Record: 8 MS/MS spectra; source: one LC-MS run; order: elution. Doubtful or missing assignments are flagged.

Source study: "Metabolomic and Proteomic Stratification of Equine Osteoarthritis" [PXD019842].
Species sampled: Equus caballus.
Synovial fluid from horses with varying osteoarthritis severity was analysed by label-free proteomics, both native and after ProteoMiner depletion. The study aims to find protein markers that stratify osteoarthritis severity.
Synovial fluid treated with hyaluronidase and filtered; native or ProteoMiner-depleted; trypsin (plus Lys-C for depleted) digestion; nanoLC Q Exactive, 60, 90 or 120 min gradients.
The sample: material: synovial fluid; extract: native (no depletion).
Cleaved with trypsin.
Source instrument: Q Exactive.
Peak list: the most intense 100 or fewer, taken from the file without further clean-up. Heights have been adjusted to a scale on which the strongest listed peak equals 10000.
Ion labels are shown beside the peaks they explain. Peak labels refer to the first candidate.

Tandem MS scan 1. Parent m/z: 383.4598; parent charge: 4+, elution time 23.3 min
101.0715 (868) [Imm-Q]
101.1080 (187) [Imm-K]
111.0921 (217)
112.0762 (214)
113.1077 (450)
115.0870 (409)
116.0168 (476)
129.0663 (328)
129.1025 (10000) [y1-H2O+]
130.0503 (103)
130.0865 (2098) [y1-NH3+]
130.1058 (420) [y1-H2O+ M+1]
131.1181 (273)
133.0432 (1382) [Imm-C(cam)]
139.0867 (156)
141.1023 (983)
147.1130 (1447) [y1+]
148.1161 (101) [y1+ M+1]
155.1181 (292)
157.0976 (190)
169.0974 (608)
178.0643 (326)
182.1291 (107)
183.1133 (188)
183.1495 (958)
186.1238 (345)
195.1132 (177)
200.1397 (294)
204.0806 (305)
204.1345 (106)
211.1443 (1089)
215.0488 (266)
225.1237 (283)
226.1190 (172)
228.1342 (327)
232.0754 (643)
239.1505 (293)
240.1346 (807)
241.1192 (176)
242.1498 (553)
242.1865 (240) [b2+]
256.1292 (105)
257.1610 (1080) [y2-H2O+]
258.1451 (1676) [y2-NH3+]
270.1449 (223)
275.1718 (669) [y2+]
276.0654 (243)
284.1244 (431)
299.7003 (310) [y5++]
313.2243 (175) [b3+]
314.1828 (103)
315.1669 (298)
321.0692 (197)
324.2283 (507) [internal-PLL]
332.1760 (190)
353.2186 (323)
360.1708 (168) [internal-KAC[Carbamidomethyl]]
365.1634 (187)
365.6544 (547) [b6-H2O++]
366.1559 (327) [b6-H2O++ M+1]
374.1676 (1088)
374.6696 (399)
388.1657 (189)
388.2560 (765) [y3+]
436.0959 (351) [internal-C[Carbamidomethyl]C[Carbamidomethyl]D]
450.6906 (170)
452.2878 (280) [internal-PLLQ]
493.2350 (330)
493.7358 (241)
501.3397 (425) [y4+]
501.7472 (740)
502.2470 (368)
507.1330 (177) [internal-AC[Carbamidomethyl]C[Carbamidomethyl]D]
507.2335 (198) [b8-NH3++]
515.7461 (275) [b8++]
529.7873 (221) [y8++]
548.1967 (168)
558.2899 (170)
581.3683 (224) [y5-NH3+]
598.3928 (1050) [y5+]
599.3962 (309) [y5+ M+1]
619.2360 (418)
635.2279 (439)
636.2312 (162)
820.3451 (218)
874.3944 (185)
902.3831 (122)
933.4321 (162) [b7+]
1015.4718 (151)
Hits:
1. LKAC[Carbamidomethyl]C[Carbamidomethyl]DK[Carbamidomethyl]PLLQK (50%)
2. LKAC[Carbamidomethyl]C[Carbamidomethyl]D[Carbamidomethyl]KPLLQK (20%)
Positional isomers that this scan does not fully resolve.

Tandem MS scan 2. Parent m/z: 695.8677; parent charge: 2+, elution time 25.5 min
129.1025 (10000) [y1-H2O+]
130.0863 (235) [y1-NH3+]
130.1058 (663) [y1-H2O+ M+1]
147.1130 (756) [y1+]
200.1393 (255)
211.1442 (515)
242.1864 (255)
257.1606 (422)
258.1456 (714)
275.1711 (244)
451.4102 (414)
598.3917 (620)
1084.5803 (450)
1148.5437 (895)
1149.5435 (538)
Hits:
1. KGERGFPGYPGPK as its M+1 isotope (60%)
2. KELKNWEVGC[Carbamidomethyl]K (5%)
The fragments do not clearly separate these candidates.

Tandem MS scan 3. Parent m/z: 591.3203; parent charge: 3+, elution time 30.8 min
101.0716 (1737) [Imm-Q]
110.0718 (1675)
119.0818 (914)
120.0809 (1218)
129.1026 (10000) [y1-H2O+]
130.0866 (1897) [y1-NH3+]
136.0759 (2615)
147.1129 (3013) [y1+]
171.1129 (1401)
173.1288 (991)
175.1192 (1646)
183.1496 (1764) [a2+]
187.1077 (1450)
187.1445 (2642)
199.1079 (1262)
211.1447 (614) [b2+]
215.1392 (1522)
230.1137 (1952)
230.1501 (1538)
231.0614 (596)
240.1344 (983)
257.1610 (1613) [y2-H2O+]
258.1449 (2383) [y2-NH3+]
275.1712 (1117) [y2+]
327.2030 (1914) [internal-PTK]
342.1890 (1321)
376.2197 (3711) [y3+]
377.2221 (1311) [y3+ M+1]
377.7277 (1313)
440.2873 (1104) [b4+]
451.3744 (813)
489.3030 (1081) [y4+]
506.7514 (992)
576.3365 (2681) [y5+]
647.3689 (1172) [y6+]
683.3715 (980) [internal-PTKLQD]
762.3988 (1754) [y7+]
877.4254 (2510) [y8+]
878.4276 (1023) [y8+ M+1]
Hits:
1. LPTKLQDVDDASITQK (99%)
Elemental formula: C76H130N20O28 | Mass error: +1.5 ppm | From protein: Afamin (AFM, F7B3I5) | Taxon: Equus caballus | Cleavage: one end was not made by the enzyme

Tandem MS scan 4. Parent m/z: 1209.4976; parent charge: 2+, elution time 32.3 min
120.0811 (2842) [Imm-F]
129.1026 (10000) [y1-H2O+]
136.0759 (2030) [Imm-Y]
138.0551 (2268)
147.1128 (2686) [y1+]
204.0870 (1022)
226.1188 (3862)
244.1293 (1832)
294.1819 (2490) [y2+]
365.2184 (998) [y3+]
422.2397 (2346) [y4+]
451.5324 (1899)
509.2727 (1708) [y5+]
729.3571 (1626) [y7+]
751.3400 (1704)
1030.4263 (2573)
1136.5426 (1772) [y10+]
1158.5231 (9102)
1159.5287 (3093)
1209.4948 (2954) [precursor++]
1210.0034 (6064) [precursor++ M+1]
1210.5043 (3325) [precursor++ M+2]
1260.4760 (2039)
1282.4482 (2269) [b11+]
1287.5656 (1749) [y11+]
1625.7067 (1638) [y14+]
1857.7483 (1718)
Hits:
1. GTDKC[Carbamidomethyl]AC[Carbamidomethyl]SNHEPYFGYSGAFK plus a sodium ion in place of a proton (+21.982 Da), site not determined (40%)

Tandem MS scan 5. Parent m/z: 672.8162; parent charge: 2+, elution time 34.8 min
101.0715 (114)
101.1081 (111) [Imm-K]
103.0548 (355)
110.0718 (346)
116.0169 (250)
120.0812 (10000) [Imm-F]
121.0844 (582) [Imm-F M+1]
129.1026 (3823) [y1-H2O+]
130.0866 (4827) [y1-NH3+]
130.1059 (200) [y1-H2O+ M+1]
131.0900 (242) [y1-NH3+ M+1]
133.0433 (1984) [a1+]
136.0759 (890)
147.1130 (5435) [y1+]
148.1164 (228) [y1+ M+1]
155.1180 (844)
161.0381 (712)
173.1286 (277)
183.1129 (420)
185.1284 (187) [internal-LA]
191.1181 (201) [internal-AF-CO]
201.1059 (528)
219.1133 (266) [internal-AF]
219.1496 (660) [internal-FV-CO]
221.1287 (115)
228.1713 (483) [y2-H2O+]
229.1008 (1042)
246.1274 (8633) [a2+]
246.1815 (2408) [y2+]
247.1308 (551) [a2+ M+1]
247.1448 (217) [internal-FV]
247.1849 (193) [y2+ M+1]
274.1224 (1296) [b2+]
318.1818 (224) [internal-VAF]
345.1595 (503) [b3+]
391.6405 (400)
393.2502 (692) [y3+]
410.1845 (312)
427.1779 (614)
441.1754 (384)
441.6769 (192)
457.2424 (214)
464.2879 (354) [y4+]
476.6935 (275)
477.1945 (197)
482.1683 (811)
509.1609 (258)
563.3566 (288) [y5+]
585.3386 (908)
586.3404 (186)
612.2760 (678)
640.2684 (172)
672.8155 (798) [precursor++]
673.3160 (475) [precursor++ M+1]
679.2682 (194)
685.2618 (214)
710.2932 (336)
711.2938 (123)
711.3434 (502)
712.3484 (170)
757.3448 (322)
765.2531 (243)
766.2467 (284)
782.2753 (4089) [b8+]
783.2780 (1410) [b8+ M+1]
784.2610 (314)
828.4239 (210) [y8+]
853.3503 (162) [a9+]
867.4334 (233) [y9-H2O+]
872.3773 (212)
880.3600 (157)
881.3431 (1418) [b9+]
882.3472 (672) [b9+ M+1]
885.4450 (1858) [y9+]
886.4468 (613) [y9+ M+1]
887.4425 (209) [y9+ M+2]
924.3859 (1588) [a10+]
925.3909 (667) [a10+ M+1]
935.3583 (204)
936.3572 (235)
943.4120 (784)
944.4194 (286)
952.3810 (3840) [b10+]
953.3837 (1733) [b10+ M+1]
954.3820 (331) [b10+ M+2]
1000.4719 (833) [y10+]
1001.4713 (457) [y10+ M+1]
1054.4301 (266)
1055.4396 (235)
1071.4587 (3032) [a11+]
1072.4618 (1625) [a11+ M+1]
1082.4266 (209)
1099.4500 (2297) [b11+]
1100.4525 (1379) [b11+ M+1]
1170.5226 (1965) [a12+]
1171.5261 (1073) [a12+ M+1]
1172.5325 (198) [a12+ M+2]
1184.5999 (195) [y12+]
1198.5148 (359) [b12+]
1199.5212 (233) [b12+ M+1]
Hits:
1. C[Carbamidomethyl]LADGAGDVAFVK with a sodium ion in place of a proton (+21.982 Da) (unlocalised) (90%)

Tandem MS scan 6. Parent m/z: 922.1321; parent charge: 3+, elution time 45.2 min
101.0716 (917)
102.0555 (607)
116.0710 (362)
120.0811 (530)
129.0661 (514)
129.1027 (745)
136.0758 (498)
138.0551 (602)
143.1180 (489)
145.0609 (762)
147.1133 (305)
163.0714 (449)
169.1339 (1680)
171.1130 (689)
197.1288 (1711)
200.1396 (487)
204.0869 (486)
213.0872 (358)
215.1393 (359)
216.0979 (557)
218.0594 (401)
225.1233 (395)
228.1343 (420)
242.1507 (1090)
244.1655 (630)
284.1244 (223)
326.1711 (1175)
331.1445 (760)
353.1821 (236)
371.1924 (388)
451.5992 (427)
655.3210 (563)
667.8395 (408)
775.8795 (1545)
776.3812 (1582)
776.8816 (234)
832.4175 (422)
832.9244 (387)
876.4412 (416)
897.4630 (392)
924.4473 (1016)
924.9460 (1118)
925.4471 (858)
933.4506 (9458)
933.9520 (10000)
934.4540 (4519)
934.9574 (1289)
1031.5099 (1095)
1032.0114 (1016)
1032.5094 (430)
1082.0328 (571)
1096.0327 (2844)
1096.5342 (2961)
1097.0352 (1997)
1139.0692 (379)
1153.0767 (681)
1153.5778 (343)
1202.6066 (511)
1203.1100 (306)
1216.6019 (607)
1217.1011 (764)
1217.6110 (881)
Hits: unidentified

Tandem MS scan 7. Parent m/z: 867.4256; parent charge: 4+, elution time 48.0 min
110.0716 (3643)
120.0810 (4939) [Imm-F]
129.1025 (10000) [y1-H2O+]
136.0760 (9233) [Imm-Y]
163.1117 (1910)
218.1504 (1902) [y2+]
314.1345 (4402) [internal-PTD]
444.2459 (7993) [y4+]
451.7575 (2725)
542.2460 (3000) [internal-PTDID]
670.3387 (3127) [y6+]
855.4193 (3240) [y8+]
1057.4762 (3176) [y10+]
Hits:
1. VSVTC[Carbamidomethyl]LVKDFYPTDIDIEWKSN[Deamidated]GQPEPEAK (60%)

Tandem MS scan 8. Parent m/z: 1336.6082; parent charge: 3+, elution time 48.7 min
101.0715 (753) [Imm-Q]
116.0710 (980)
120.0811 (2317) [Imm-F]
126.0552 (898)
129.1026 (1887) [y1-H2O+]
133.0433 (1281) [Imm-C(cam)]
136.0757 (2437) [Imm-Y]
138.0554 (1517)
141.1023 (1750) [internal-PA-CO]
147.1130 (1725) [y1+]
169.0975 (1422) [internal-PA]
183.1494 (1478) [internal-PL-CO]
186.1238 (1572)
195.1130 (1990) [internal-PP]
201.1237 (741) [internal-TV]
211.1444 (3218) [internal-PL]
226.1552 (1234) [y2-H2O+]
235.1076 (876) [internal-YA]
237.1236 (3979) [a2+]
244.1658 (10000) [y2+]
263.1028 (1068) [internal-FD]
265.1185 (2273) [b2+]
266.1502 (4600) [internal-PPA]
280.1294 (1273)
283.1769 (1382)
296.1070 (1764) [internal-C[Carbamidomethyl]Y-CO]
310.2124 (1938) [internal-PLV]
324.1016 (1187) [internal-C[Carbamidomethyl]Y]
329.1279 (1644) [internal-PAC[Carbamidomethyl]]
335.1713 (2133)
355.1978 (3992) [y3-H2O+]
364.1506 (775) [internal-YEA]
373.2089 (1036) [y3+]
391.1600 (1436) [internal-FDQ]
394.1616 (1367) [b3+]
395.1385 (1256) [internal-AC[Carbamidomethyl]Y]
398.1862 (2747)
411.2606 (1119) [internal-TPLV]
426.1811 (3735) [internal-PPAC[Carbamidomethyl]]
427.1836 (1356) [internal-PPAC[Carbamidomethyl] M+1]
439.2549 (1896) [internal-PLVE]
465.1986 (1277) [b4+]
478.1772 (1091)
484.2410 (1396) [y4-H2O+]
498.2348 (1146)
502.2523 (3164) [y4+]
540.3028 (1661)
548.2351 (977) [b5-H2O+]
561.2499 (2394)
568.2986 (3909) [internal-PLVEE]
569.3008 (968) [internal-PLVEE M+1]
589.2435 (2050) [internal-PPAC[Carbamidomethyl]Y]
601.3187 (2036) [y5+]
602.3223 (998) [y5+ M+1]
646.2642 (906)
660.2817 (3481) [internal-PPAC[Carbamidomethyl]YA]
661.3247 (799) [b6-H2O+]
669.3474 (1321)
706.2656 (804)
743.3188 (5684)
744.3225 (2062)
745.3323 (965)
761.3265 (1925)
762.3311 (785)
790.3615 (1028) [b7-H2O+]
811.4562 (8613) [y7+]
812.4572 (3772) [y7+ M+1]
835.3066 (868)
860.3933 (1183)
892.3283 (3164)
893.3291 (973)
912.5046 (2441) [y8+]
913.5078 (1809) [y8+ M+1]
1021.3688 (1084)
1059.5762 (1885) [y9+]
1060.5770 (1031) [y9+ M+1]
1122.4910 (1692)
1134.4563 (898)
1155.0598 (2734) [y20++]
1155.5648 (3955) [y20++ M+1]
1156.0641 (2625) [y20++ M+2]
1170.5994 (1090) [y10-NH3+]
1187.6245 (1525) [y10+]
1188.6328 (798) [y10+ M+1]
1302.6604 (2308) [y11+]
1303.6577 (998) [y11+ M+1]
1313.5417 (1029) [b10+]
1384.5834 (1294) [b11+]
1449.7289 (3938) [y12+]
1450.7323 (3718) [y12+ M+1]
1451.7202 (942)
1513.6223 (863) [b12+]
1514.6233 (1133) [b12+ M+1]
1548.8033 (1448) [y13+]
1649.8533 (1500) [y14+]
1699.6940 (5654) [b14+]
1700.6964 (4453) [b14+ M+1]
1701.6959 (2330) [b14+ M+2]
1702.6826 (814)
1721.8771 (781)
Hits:
1. TYEATLEK[Carbamidomethyl]C[Carbamidomethyl]C[Carbamidomethyl]AEADPPAC[Carbamidomethyl]YATVFDQFTPLVEEPK (70%)
2. TYEATLE[Carbamidomethyl]KC[Carbamidomethyl]C[Carbamidomethyl]AEADPPAC[Carbamidomethyl]YATVFDQFTPLVEEPK (5%)
Positional isomers that this scan does not fully resolve.